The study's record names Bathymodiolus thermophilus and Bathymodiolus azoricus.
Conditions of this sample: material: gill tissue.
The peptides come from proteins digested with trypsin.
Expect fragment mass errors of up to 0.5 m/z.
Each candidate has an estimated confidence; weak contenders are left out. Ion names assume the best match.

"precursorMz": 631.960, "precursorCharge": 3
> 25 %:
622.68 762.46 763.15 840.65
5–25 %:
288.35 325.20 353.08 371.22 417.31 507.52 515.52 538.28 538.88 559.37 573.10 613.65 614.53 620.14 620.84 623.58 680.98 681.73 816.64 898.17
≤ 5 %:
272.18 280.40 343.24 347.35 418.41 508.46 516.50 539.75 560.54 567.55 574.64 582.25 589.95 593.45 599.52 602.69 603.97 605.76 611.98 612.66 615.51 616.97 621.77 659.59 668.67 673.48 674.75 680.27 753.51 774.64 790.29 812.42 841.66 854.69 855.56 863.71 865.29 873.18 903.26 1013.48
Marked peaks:
y3 347.35
y5 559.37
y9^2 515.52
y12^2 680.98
y13^2 762.46
y15^2 840.65
y16^2 898.17
b3 272.18
b4 371.22
b8 865.29
b10-H2O^2 538.28
y5 13C 560.54
Sequence: VDGVYTDDPMKNPDATR, almost certain
PTMs: none
Molecular formula: C79H124N22O30S
Theoretical neutral mass: 1892.8574 Da
Explained intensity: 39%
Cleavages seen: 8 of 16
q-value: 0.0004
Order not fixed by the main ion series: T6-D8, P9-N12, P13-D14, A15-R17